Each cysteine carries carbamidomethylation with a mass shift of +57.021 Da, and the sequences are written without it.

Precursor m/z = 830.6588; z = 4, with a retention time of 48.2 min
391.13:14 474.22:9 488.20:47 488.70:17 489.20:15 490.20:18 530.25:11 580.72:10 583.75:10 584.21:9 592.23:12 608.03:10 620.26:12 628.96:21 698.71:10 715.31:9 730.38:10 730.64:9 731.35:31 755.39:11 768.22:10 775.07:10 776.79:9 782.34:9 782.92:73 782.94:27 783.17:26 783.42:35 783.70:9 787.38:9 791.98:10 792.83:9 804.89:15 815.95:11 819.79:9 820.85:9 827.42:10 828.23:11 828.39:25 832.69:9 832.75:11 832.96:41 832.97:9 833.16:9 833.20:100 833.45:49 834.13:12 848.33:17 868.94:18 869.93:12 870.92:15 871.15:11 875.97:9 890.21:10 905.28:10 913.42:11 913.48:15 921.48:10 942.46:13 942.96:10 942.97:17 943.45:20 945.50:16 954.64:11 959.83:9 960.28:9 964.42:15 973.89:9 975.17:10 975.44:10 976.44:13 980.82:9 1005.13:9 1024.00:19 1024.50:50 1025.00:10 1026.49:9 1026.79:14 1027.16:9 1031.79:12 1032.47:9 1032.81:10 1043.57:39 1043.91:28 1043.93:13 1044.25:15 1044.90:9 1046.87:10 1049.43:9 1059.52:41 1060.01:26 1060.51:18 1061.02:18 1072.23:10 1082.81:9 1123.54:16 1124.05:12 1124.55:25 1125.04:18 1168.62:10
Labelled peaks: y9 = 913.48; y14^2+ = 731.35; y15^2+ +F = 804.89; y16^2+ +Q = 868.94; y17^2+ +F = 942.46; y18^2+ +Y = 1024.50; y19^2+ +A = 1059.52; y20^2+ +Q = 1123.54; b7 = 715.31; b8 +L = 828.39; b9 +M[Oxidation] = 975.44
Candidate sequences: {"IIGDNSDLM[Oxidation]VQAYFQFDAFKSGGVTSSHLR": "probable"}
Modified residues: oxidation on M9
Elemental formula: C147H223N39O47S
Backbone bonds with an ion: 11 of 29
Measured neutral mass: 3318.606 Da
Stretches of unproven order: I1-D7, D17-S21, G22-R30

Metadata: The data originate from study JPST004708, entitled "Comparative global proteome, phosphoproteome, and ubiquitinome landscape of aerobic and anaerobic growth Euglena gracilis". Taxon: Euglena gracilis. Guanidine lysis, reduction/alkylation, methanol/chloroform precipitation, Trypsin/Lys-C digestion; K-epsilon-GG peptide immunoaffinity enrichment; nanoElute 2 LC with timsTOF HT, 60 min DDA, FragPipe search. Sample conditions: strain: NIES-48; material: cells; treatment: anaerobic (sealed, dark, no shaking, 2 days); medium: nitrogen-free modified Cramer-Myers medium pH 3.5; extract: K-epsilon-GG ubiquitin remnant peptide enrichment; method: timsTOF HT, 60 min gradient, DDA. Proteolysis: trypsin. Low-resolution MS/MS; allow 0.5 m/z on fragment masses.